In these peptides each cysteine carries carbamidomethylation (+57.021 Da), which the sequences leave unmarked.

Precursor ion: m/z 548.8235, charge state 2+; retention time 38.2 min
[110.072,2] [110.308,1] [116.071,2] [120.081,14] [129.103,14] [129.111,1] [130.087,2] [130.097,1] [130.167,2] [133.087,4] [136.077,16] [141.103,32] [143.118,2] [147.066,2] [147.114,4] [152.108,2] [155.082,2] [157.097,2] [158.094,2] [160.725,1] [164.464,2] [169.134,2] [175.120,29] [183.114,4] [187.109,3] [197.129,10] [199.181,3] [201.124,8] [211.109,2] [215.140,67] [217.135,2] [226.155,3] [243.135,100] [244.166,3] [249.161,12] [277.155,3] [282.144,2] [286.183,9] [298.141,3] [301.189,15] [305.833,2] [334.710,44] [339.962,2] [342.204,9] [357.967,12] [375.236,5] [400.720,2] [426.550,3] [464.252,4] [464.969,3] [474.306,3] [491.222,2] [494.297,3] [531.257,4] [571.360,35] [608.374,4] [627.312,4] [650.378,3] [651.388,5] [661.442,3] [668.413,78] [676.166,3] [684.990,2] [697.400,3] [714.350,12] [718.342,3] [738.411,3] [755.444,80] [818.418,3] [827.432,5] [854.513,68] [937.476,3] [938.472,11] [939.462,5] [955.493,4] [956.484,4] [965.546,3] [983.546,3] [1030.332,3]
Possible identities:
#1 LEVSPPVTVR (99%)
Calculated monoisotopic mass: 1095.6288 Da
Precursor mass error: +3.3 ppm
Share of listed intensity explained: 68%
Bonds covered: 7 of 9
Source protein: Protein-arginine deiminase type-4 (PADI4, Q9UM07)
Organism: Homo sapiens
Residues the ladder does not order: L1-E2, T8-V9
Peak identities:
158.094 y_1-NH3
169.134 PV-CO internal
175.120 y_1
183.114 VT-H2O internal
187.109 VS internal
197.129 PV internal
201.124 VT internal
215.140 a_2
243.135 b_2
282.144 SPP internal
286.183 y_5^2
334.710 y_6^2
342.204 b_3
375.236 y_3
474.306 y_4
494.297 PPVTV internal
571.360 y_5
651.388 y_6-NH3
668.413 y_6
755.444 y_7
854.513 y_8
965.546 y_9-H2O

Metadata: Species: Homo sapiens. Spectra were acquired by HCD fragmentation.